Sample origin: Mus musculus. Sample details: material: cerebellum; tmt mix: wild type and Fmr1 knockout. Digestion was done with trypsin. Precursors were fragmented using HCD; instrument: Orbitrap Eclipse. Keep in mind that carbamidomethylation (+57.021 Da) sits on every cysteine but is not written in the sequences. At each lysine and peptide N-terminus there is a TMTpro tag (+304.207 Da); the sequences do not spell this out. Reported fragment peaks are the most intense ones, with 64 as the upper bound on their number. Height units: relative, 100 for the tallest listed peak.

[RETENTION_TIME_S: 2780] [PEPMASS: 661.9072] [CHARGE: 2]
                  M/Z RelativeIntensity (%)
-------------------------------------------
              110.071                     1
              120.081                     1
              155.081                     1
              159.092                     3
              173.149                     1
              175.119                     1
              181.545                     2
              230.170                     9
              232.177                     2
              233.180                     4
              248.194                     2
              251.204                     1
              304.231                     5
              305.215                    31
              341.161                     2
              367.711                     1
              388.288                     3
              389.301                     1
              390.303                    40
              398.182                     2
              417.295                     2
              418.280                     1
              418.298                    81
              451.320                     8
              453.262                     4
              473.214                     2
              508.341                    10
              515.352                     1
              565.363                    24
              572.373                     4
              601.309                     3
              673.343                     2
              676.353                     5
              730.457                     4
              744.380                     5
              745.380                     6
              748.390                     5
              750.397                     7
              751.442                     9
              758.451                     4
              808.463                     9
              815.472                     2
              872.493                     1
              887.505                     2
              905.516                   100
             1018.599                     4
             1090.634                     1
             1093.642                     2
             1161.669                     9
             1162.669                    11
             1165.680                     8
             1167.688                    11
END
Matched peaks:
ion	m/z
y1	451.32
y2	508.34
y3	565.36
y4	751.44
y5	808.46
y6	905.52
y6^2	453.26
b1	418.30
b2	515.35
b3	572.37
b4	758.45
b5	815.47
b6	872.49
y4-NH3^2	367.71
a1	390.30
a4	730.46
int. PG	155.08
int. PGW	341.16
int. PGWG	398.18
imm(W)	159.09
intact tag	305.22
Peptide candidates:
  LPGWGGK [0.99]
PTMs: only the fixed ones; Molecular formula: C50[13C]14H101N11[15N]4O14; Theoretical neutral mass: 1321.8004 Da; Intensity explained: 74%; Backbone bonds with an ion: 6 of 6; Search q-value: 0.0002; Protein: Alsin (Als2, Q920R0); Taxon: Mus musculus; Residues the ladder does not order: none